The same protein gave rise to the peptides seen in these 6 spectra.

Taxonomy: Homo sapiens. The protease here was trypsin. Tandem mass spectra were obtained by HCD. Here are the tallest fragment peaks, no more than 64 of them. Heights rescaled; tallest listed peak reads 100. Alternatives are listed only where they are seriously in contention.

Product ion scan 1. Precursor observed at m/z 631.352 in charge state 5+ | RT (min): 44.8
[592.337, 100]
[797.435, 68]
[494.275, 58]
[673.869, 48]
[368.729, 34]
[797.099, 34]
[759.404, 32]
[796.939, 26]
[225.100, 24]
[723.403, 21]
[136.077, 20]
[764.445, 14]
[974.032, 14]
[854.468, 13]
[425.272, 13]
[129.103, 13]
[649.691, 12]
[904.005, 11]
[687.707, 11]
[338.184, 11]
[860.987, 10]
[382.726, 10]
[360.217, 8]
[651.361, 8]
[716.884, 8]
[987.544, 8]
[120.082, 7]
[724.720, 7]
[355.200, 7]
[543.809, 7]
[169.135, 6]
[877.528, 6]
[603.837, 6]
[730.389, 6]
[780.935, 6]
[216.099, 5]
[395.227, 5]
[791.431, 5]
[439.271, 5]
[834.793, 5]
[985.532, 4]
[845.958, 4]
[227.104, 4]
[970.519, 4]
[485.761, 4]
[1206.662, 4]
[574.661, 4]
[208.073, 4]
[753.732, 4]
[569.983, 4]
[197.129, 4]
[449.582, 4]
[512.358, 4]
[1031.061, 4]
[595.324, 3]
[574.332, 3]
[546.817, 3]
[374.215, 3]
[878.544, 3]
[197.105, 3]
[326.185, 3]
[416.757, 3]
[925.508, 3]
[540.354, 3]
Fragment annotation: 120.08 immonium F; 136.08 immonium Y; 169.14 PV-28 internal; 197.11 a2; 197.13 PV internal; 216.10 SQ internal; 225.10 b2; 227.10 PE internal; 326.19 b6^2+; 338.18 b3; 355.20 PEK internal; 374.22 b7-17^2+; 382.73 b7^2+; 395.23 y10^3+; 439.27 b8^2+; 449.58 y11^3+; 485.76 y8-17^2+; 494.28 y8^2+; 543.81 y9^2+; 546.82 b10^2+; 569.98 b15^3+; 574.33 y14^3+; 592.34 y10^2+; 595.32 b11-17^2+; 603.84 b11^2+; 649.69 y16^3+; 651.36 b6; 673.87 y11^2+; 687.71 y17^3+; 716.88 b13^2+; 723.40 y12^2+; 730.39 y18^3+; 759.40 y19^3+; 764.45 b7; 780.94 b14^2+; 796.94 y13^2+; 797.10 y20^3+; 797.44 y20^3+ isotope; 834.79 y21^3+; 845.96 b15-17^2+; 854.47 b15^2+; 860.99 y14^2+; 877.53 b8; 904.01 b16^2+; 925.51 y15^2+; 970.52 y8-17; 974.03 y16^2+; 985.53 b17^2+; 987.54 y8; 1031.06 y17^2+; 1206.66 b11
Suggested sequence: SHIKNALLSQNPEKFVYPVPYTTRPPR, near certain

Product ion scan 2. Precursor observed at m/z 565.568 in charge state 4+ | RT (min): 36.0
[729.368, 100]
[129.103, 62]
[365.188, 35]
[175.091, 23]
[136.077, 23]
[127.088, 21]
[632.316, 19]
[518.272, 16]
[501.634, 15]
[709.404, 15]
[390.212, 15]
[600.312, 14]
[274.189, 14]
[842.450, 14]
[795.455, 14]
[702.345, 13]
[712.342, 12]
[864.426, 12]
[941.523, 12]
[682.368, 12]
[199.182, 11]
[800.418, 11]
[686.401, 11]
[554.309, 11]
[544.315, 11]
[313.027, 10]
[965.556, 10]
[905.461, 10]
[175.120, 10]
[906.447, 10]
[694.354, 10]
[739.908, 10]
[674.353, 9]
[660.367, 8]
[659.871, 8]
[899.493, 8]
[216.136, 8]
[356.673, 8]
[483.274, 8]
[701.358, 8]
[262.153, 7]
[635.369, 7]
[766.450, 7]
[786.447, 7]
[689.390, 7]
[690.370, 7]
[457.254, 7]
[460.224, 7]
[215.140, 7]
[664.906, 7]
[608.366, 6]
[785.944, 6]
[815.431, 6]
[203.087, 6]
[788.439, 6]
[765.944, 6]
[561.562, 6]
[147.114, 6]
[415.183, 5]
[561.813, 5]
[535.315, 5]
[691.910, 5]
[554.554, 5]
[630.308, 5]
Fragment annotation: 175.09 a2; 175.12 y1; 203.09 b2; 262.15 y2; 356.67 y6-17^2+; 365.19 y6^2+; 390.21 y3; 460.22 b4; 518.27 y4; 535.32 y9^2+; 632.32 y5; 635.37 y11^2+; 659.87 b12^2+; 660.37 b12^2+ isotope; 686.40 y18^3+; 691.91 y12^2+; 709.40 b13^2+; 712.34 y6-17; 729.37 y6; 765.94 b14^2+; 766.45 b14^2+ isotope; 785.94 y14^2+; 786.45 y14^2+ isotope; 842.45 y7; 941.52 y8
Suggested sequence: AMKETKGMISLKVIPNQQSR, near certain

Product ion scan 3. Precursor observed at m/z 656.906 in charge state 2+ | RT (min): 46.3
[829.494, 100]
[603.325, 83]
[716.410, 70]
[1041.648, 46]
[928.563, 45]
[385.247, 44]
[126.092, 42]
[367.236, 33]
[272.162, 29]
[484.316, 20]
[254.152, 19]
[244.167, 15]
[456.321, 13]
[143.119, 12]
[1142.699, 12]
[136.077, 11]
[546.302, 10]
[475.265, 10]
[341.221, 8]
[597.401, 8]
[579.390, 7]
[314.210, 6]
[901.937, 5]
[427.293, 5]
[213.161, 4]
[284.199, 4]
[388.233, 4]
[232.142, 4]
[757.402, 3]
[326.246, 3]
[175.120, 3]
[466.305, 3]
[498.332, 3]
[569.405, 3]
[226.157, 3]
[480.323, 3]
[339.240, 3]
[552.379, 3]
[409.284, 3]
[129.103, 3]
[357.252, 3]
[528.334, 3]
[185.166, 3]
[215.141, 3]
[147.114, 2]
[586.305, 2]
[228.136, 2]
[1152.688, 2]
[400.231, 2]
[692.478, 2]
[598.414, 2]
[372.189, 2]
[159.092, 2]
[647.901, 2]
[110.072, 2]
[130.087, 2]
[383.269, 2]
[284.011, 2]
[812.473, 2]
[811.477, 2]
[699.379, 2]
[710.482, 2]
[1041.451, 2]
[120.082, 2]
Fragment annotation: 143.12 a1; 175.12 y1; 185.17 LV-28 internal; 213.16 LV internal; 215.14 TL internal; 232.14 y2; 244.17 a2; 254.15 b2-18; 272.16 b2; 284.20 LIG internal; 314.21 TLV internal; 326.25 LVL internal; 357.25 a3; 367.24 b3-18; 383.27 VLIG internal; 385.25 b3; 388.23 y4; 427.29 TLVL internal; 456.32 a4; 466.31 b4-18; 475.27 y5; 484.32 b4; 546.30 y6; 569.41 a5; 579.39 b5-18; 597.40 b5; 603.33 y7; 647.90 p-18^2+; 692.48 b6-18; 699.38 y8-17; 710.48 b6; 716.41 y8; 811.48 y9-18; 812.47 y9-17; 829.49 y9; 928.56 y10; 1041.65 y11; 1142.70 y12
Suggested sequence: [+42.0106]-KTLVLIGASGVGR, very likely

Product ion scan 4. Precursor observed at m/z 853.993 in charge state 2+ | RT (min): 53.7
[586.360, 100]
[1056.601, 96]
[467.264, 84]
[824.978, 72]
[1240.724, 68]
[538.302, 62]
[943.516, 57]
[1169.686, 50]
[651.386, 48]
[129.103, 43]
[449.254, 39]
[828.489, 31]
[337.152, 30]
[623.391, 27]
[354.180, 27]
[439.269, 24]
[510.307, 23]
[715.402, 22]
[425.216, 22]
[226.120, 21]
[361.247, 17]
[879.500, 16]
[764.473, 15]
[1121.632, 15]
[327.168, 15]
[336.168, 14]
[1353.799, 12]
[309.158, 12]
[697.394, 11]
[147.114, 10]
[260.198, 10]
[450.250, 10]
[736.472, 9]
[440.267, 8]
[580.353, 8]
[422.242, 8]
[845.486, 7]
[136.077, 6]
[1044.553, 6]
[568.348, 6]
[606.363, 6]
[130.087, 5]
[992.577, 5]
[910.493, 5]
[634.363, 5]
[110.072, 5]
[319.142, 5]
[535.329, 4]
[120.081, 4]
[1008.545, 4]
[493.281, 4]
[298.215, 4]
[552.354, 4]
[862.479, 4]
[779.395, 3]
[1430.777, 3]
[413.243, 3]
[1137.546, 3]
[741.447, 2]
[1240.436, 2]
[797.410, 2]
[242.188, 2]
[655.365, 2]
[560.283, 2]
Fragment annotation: 129.10 y1-18; 130.09 y1-17; 147.11 y1; 226.12 PQ internal; 242.19 y2-18; 260.20 y2; 298.22 IAI internal; 309.16 PQT-18 internal; 327.17 PQT internal; 336.17 b3-18; 337.15 b3-17; 354.18 b3; 361.25 y3; 413.24 AILD internal; 439.27 a4; 449.25 b4-18; 467.26 b4; 510.31 a5; 538.30 b5; 568.35 y5-18; 586.36 y5; 623.39 a6; 634.36 b6-17; 651.39 b6; 697.39 y6-18; 715.40 y6; 736.47 a7; 764.47 b7; 828.49 y7; 845.49 p-17^2+; 862.48 b8-17; 879.50 b8; 943.52 y8; 992.58 b9; 1056.60 y9; 1121.63 b10; 1169.69 y10; 1240.72 y11; 1353.80 y12
Suggested sequence: [-17.0265]-QNKIAILDIEPQTLK, near certain

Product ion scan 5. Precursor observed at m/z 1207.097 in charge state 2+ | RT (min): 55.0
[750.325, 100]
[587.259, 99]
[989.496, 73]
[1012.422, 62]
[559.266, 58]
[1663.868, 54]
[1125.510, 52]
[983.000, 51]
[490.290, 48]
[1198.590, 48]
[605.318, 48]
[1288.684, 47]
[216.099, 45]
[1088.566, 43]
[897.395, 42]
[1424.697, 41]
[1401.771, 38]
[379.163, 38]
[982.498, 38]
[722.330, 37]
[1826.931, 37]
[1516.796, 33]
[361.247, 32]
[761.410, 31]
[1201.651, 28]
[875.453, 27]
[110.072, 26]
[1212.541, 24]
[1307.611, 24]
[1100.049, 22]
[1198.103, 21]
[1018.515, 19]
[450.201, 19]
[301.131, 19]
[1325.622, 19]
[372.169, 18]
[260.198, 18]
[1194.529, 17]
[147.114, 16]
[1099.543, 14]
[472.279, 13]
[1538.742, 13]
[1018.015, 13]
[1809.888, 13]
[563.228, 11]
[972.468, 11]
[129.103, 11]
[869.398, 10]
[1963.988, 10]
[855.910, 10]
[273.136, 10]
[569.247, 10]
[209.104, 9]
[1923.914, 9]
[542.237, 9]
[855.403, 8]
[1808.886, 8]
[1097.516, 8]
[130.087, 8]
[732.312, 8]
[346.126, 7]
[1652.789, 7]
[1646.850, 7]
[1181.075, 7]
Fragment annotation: 110.07 immonium H; 129.10 y1-18; 130.09 y1-17; 147.11 y1; 209.10 AH internal; 216.10 b2; 260.20 y2; 273.14 HY-28 internal; 301.13 HY internal; 346.13 DET internal; 361.25 y3; 372.17 YAH internal; 379.16 b3; 450.20 b4; 472.28 y4-18; 490.29 y4; 559.27 a5; 563.23 HYFD internal; 569.25 b5-18; 587.26 b5; 605.32 y5; 722.33 a6; 732.31 b6-18; 750.33 b6; 761.41 y7; 855.40 b15^2+; 855.91 b15^2+ isotope; 869.40 a7; 875.45 y8; 897.40 b7; 972.47 y9-17; 982.50 y17^2+; 983.00 y17^2+ isotope; 989.50 y9; 1012.42 b8; 1018.02 y18^2+; 1018.52 y18^2+ isotope; 1088.57 y10; 1097.52 a9; 1099.54 y19^2+; 1100.05 y19^2+ isotope; 1125.51 b9; 1194.53 b10-18; 1198.59 p-17^2+; 1201.65 y11; 1212.54 b10; 1288.68 y12; 1307.61 b11-18; 1325.62 b11; 1401.77 y13; 1424.70 b12; 1516.80 y14; 1538.74 b13; 1646.85 y15-17; 1652.79 b14; 1663.87 y15; 1808.89 b16; 1809.89 y16-17; 1826.93 y16; 1923.91 b17; 1963.99 y17
Suggested sequence: SQYAHYFDLSLVNNGVDETLK, near certain

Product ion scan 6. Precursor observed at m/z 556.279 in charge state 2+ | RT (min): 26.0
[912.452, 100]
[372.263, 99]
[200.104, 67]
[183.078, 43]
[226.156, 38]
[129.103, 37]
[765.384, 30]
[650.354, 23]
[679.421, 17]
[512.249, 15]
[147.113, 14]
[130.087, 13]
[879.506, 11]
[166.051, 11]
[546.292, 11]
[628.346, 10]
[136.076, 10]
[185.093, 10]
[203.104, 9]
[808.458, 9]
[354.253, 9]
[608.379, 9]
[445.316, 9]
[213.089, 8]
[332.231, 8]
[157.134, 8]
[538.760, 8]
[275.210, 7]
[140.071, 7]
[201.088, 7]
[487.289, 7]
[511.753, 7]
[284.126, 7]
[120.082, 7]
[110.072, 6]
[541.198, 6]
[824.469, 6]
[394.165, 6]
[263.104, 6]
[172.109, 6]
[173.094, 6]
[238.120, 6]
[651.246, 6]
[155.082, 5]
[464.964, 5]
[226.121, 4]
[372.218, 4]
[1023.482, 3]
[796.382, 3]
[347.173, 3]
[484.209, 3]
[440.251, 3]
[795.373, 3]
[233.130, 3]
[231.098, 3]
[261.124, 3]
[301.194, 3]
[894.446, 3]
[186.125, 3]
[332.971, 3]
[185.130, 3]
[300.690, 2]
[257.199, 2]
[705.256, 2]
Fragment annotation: 120.08 immonium F; 129.10 y1-18; 130.09 y1-17; 136.08 immonium Y; 147.11 y1; 172.11 a2; 183.08 b2-17; 185.09 DP-28 internal; 200.10 b2; 213.09 DP internal; 226.16 PK internal; 257.20 y2-18; 263.10 FD internal; 275.21 y2; 347.17 b3; 354.25 y3-18; 372.26 y3; 487.29 y4; 511.75 y8-18^2+; 512.25 y8-17^2+; 541.20 FDYD internal; 650.35 y5; 765.38 y6; 894.45 y7-18; 912.45 y7; 1023.48 y8-17
Suggested sequence: AQFDYDPKK, near certain

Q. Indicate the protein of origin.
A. 55 kDa erythrocyte membrane protein (MPP1, Q00013).

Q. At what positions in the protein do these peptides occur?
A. AMKETKGMISLKVIPNQQSR (136-155), AQFDYDPKK (165-173), KTLVLIGASGVGR (283-295), SHIKNALLSQNPEKFVYPVPYTTRPPR (296-322), QNKIAILDIEPQTLK (372-386), SQYAHYFDLSLVNNGVDETLK (424-444).

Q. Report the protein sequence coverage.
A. 105 of 466 residues; coverage 23%.